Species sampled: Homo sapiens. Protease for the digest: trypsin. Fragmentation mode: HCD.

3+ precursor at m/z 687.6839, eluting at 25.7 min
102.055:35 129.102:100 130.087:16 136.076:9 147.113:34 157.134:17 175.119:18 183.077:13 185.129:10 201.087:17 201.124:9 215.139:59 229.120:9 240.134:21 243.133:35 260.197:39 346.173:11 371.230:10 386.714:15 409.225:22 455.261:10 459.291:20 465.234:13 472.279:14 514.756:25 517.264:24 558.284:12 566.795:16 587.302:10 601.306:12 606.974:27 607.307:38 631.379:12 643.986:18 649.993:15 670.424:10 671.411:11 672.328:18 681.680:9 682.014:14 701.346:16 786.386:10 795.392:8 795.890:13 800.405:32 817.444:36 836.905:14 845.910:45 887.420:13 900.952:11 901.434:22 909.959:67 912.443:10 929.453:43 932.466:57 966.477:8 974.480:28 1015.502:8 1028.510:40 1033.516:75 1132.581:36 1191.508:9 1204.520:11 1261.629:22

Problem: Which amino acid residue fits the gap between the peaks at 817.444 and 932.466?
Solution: The interval measures 115.022 and matches aspartate (D), residue mass 115.027.

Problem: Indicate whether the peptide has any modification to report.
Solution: No modification to report.

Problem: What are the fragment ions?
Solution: 147.113 = y1, 260.197 = y2, 631.379 = y5, 817.444 = y7, 409.225 = y7++, 932.466 = y8, 1033.516 = y9, 517.264 = y9++, 1132.581 = y10, 566.795 = y10++, 1261.629 = y11, 795.392 = y14++, 845.910 = y15++, 909.959 = y16++, 606.974 = y16+++, 974.480 = y17++, 649.993 = y17+++, 243.133 = b2, 371.230 = b3, 472.279 = b4, 587.302 = b5, 701.346 = b6, 800.405 = b7, 929.453 = b8, 465.234 = b8++, 836.905 = b15++, 901.434 = b16++, 129.102 = y1-H2O, 130.087 = y1-NH3, 1015.502 = y9-H2O, 558.284 = y10-NH3++, 672.328 = y12-NH3++, 786.386 = y14-H2O++, 900.952 = y16-H2O++, 912.443 = b8-NH3, 215.139 = a2, 681.680 = prec-H2O+++, 682.014 = prec-NH3+++, 201.124 = int VT, 229.120 = int VE, 102.055 = Imm-E, 607.307 = y16+++ M+1, 795.890 = y14++ M+1

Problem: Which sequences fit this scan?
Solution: IEKTDNVEVTDGENKEIK
Confidence in the match: 0.99
Other contenders: none in contention